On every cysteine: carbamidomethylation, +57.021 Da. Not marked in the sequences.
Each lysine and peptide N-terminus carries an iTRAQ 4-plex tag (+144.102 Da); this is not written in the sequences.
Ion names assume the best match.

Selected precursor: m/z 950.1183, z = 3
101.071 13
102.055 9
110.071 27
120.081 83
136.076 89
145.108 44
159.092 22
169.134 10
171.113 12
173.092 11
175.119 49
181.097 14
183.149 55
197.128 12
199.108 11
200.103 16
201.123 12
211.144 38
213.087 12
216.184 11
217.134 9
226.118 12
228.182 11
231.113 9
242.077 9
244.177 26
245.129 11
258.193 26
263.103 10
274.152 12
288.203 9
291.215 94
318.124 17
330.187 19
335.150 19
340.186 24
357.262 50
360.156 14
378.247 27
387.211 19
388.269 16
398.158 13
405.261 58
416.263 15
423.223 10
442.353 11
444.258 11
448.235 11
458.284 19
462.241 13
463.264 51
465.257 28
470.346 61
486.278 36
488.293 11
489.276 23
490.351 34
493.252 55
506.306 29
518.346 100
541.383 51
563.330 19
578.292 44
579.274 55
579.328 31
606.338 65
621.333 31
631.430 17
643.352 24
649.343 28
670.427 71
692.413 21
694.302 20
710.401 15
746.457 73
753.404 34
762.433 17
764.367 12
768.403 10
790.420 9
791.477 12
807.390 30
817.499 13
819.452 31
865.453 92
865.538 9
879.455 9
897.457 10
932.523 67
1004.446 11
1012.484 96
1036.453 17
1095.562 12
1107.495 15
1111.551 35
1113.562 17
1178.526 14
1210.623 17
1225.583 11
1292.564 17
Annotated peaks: {"175.119": "y1", "335.150": "y2", "448.235": "y3", "579.274": "y4", "694.302": "y5", "807.390": "y6", "1036.453": "y8", "1107.495": "y9", "1178.526": "y10", "1292.564": "y11", "330.187": "b3", "493.252": "b4", "606.338": "b5", "753.404": "b6", "897.457": "b8", "1012.484": "b9", "1111.551": "b10", "1210.623": "b11", "318.124": "y2-NH3", "879.455": "b8-H2O", "465.257": "a4", "360.156": "internal IDM", "101.071": "imm. Q", "120.081": "imm. F", "136.076": "imm. Y", "145.108": "tag ion"}
Putative peptide: GAGYLFGSDVVAQFNAANDIDMICR
Confidence in the match: confident, 99%
PTMs: only the fixed ones | Molecular formula: C121[13C]3H190N33[15N]O39S2 | Share of listed intensity explained: 32% | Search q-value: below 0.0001 | Precursor neutral mass: 2847.333 Da | Order taken from the database: G1-G3, G7-S8, A12-F14, N18-D19

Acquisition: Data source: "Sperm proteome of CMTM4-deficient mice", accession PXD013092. Derived from Mus musculus. The sample: material: sperm; itraq mix: Cmtm4 knockout and wild type. The protease here was trypsin. Instrument used: Q Exactive.